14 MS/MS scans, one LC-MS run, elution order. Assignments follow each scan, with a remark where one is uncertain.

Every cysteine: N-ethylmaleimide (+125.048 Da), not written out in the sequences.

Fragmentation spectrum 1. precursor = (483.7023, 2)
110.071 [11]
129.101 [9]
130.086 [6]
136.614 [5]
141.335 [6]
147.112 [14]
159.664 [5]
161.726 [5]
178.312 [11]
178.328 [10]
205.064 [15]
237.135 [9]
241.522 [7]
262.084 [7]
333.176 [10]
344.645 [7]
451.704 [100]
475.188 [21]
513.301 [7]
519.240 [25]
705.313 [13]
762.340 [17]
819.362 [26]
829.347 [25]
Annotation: 147.112 is y1; 333.176 is y3; 519.240 is y5; 705.313 is y6; 762.340 is y7; 819.362 is y8; 205.064 is b2; 262.084 is b3; 129.101 is y1-H2O; 130.086 is y1-NH3; 451.704 is precursor-CH4SO^2; 475.188 is precursor-NH3^2
Peptide call: M(+15.99)GGWGEGEK
Match confidence: 98%
Measured neutral mass: 965.390 Da

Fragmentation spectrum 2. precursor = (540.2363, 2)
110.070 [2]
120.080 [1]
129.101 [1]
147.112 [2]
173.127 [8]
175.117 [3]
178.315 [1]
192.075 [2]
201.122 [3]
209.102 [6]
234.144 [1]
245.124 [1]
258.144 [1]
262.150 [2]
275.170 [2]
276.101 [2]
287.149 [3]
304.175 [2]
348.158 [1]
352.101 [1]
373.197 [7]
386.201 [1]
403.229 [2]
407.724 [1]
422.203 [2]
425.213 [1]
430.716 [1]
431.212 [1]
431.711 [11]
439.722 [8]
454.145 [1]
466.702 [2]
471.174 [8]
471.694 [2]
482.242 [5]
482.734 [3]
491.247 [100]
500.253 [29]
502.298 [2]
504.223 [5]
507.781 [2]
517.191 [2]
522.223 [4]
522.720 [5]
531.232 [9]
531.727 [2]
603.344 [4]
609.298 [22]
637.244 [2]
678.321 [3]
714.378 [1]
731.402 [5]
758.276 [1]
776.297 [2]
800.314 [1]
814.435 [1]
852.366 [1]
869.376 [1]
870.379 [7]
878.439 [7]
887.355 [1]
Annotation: -
Peptide call: unassigned
Measured neutral mass: 1078.458 Da

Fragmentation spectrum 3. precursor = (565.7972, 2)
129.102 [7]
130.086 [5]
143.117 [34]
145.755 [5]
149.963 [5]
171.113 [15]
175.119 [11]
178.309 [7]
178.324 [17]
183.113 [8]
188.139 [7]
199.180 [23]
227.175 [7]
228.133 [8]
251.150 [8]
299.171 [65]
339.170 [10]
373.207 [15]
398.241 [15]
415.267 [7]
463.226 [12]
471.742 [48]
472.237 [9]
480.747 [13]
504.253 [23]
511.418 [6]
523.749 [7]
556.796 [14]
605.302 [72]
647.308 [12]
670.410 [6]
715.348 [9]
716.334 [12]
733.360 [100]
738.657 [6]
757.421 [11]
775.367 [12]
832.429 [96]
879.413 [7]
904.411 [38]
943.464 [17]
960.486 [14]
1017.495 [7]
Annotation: 175.119 is y1; 504.253 is y4; 605.302 is y5; 733.360 is y6; 832.429 is y7; 960.486 is y8; 480.747 is y8^2; 171.113 is b2; 299.171 is b3; 398.241 is b4; 715.348 is y6-H2O; 716.334 is y6-NH3; 943.464 is y8-NH3; 471.742 is y8-H2O^2; 472.237 is y8-NH3^2; 143.117 is a2; 556.796 is precursor-H2O^2; 228.133 is internal-QV
Peptide call: GLQVQTSNQR
Match confidence: 98%
Measured neutral mass: 1129.580 Da
Further peaks fit a co-eluting peptide: LLEQQTNER (2+, m/z 565.79): 227.175 is b2; 647.308 is y5; 775.367 is y6; 904.411 is y7; 1017.495 is y8

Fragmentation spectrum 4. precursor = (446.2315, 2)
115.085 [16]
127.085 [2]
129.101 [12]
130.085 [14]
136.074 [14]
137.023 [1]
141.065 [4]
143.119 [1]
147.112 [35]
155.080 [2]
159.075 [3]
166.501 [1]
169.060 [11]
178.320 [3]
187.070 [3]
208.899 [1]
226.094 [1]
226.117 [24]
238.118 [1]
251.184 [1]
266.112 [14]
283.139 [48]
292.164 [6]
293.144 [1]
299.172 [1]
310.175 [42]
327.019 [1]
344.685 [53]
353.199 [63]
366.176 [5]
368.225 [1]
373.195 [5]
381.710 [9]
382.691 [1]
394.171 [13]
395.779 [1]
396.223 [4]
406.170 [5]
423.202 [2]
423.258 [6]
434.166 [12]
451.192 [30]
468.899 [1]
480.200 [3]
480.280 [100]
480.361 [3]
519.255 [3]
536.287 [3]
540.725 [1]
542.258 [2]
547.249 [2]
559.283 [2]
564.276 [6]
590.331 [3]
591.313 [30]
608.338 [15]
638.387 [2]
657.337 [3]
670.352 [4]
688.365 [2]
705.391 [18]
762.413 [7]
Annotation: 147.112 is y1; 310.175 is y2; 423.258 is y3; 480.280 is y4; 608.338 is y5; 705.391 is y6; 353.199 is y6^2; 762.413 is y7; 381.710 is y7^2; 187.070 is b2; 129.101 is y1-H2O; 130.085 is y1-NH3; 292.164 is y2-H2O; 591.313 is y5-NH3; 688.365 is y6-NH3; 344.685 is y6-NH3^2; 373.195 is y7-NH3^2; 169.060 is b2-H2O; 266.112 is b3-H2O; 394.171 is b4-H2O; 451.192 is b5-H2O; 564.276 is b6-H2O; 159.075 is a2; 127.085 is internal-GP-CO; 155.080 is internal-GP; 226.117 is internal-PQ; 283.139 is internal-GPQ; 299.172 is internal-QGL; 396.223 is internal-PQGL; 559.283 is internal-PQGLY; 136.074 is imm(Y)
Peptide call: EGPQGLYK
Match confidence: 99%
Measured neutral mass: 890.448 Da

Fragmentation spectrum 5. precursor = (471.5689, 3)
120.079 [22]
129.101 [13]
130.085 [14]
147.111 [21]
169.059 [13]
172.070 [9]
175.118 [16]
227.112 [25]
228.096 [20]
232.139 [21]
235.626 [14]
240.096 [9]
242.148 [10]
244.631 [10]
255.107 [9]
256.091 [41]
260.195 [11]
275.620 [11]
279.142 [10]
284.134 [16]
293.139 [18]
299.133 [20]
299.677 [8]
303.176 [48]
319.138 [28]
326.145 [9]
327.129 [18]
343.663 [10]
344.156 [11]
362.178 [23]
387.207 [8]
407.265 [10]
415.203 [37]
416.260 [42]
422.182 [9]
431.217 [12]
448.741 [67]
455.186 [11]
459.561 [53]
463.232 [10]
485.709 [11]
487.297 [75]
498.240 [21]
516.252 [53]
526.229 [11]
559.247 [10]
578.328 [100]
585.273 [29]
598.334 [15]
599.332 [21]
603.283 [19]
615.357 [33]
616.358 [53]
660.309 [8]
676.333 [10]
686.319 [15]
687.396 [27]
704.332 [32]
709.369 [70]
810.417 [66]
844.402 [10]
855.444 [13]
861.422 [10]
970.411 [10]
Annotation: -
Peptide call: unknown
Measured neutral mass: 1411.685 Da

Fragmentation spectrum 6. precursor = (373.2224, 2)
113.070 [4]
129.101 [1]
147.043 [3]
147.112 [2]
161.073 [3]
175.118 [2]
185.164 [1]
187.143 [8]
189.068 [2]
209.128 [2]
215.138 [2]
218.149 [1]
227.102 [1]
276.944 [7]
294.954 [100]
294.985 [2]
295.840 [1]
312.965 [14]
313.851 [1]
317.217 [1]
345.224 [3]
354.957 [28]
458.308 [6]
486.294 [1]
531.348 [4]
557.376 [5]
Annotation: 175.118 is y1; 345.224 is y3; 458.308 is y4; 557.376 is y5; 189.068 is b2; 161.073 is a2
Peptide call: GMVLVAR
Match confidence: 75%
Measured neutral mass: 744.430 Da

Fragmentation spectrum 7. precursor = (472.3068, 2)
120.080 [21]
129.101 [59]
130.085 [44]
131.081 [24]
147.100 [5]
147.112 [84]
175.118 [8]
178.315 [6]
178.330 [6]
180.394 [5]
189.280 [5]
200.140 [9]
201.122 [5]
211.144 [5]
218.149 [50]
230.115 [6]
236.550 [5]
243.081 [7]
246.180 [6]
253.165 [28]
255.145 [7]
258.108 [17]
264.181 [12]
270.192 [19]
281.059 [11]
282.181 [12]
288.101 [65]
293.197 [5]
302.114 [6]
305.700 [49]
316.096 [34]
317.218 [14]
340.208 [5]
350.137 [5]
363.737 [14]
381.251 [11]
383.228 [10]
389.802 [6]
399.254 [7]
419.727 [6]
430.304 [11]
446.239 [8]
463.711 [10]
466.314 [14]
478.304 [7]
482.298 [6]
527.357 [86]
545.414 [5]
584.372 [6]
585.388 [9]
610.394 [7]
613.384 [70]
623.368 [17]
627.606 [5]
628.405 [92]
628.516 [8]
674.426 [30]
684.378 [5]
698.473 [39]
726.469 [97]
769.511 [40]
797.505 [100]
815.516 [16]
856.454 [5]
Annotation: 147.112 is y1; 218.149 is y2; 478.304 is y4; 674.426 is y6; 270.192 is b2; 466.314 is b4; 613.384 is b5; 726.469 is b6; 363.737 is b6^2; 797.505 is b7; 399.254 is b7^2; 129.101 is y1-H2O; 130.085 is y1-NH3; 200.140 is y2-H2O; 201.122 is y2-NH3; 253.165 is b2-NH3; 585.388 is a5; 698.473 is a6; 769.511 is a7; 120.080 is imm(F)
Peptide call: LRPVFLAK
Match confidence: 65%
Measured neutral mass: 942.599 Da
Further peaks fit a co-eluting peptide: SCTPIAVK (2+, m/z 472.25): 246.180 is y2; 316.096 is b2; 317.218 is y3; 430.304 is y4; 527.357 is y5; 628.405 is y6

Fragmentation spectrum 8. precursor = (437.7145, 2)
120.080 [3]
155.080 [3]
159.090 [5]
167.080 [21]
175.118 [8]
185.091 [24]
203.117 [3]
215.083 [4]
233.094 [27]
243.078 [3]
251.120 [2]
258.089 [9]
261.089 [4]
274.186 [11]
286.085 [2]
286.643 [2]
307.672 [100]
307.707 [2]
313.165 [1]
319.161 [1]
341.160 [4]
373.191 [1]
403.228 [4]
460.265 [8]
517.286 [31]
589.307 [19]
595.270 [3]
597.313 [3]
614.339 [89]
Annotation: 175.118 is y1; 274.186 is y2; 460.265 is y3; 517.286 is y4; 614.339 is y5; 307.672 is y5^2; 373.191 is y6^2; 261.089 is b2; 597.313 is y5-NH3; 243.078 is b2-H2O; 233.094 is a2; 155.080 is internal-PG; 341.160 is internal-PGW; 159.090 is imm(W)
Peptide call: EMPGWVR
Match confidence: 98%
Measured neutral mass: 873.414 Da

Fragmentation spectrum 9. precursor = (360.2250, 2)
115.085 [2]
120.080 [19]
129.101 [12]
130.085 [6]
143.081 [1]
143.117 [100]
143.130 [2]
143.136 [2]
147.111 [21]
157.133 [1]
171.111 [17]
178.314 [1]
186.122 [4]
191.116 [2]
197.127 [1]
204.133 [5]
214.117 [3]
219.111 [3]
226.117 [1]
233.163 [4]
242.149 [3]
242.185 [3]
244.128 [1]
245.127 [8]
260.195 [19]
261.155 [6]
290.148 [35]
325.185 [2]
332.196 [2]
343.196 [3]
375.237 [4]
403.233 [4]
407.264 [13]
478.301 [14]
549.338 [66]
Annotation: 147.111 is y1; 260.195 is y2; 407.264 is y3; 478.301 is y4; 549.338 is y5; 171.111 is b2; 242.149 is b3; 129.101 is y1-H2O; 130.085 is y1-NH3; 242.185 is y2-H2O; 143.117 is a2; 115.085 is internal-AA-CO; 143.081 is internal-AA; 191.116 is internal-AF-CO; 219.111 is internal-AF; 290.148 is internal-AAF; 332.196 is internal-AFL; 403.233 is internal-LAAF; 120.080 is imm(F)
Peptide call: GLAAFLK
Match confidence: 85%
Measured neutral mass: 718.435 Da

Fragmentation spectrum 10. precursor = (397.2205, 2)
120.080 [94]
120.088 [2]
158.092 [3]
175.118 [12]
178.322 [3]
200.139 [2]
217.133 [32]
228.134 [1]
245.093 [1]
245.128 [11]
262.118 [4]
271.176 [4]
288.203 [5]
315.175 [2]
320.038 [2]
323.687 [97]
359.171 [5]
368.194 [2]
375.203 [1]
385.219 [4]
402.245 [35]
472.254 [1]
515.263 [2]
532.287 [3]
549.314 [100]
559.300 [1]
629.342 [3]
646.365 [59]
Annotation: -
Peptide call: unidentified
Measured neutral mass: 792.426 Da

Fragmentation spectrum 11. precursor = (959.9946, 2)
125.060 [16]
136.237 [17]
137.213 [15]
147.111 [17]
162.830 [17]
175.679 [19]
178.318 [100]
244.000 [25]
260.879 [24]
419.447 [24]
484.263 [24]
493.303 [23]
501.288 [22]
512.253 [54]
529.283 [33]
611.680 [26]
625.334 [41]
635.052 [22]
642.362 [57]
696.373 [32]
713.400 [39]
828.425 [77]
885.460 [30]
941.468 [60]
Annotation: -
Peptide call: not identified
Measured neutral mass: 1917.975 Da

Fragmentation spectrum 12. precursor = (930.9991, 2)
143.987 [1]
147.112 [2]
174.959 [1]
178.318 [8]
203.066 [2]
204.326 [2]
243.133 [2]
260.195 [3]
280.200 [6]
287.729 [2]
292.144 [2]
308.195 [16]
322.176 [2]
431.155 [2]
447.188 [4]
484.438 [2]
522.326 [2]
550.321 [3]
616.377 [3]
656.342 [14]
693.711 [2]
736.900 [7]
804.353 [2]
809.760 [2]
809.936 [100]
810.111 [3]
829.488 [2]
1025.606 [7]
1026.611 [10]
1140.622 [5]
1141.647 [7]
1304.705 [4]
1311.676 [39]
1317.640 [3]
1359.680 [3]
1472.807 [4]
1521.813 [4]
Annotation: 147.112 is y1; 260.195 is y2; 1311.676 is y12; 656.342 is y12^2; 1521.813 is y14; 809.936 is y15^2; 243.133 is b2; 550.321 is b5; 322.176 is b3-H2O; 522.326 is a5; 308.195 is internal-LPP
Peptide call: ELPPLPPTPVQTTDDLK
Match confidence: 90%
Measured neutral mass: 1859.984 Da

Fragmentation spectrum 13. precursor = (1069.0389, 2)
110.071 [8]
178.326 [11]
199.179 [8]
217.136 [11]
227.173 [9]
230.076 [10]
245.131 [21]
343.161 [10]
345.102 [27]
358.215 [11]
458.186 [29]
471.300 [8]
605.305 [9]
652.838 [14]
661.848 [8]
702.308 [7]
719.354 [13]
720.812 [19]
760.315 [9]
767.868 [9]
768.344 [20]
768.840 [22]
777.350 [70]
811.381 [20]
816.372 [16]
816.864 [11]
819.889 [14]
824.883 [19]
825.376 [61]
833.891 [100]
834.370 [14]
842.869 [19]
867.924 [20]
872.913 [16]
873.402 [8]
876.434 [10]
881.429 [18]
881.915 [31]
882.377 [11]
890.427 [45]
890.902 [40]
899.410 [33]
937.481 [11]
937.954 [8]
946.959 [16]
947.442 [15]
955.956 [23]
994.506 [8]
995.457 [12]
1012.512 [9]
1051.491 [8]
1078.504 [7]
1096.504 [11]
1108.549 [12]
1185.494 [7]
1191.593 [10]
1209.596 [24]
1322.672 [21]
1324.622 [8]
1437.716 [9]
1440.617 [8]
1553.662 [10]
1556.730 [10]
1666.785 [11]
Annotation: -
Peptide call: no peptide assigned
Measured neutral mass: 2136.063 Da

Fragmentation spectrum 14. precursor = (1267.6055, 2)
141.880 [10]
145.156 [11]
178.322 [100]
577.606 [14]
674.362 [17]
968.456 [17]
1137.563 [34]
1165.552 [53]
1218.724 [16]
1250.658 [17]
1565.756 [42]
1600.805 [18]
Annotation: 674.362 is y6; 1137.563 is y10; 1250.658 is y11; 1565.756 is y13; 1165.552 is y20^2
Peptide call: GFPNDNPQVWEIYNSVAQTQAR
Match confidence: 60%
Measured neutral mass: 2533.196 Da

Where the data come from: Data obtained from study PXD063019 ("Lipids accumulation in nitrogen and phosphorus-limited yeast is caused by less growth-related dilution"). The study's record names Yarrowia lipolytica and Rhodotorula toruloides. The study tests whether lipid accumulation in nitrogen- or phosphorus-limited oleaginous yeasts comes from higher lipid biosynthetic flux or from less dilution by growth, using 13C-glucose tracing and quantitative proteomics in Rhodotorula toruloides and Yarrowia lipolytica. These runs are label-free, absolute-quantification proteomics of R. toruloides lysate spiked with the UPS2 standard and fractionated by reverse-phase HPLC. Experimental condition: strain: IFO0880; material: cells; method: label-free data-dependent acquisition, Orbitrap Fusion Lumos. The sample was digested using trypsin. Fragmentation was carried out by HCD.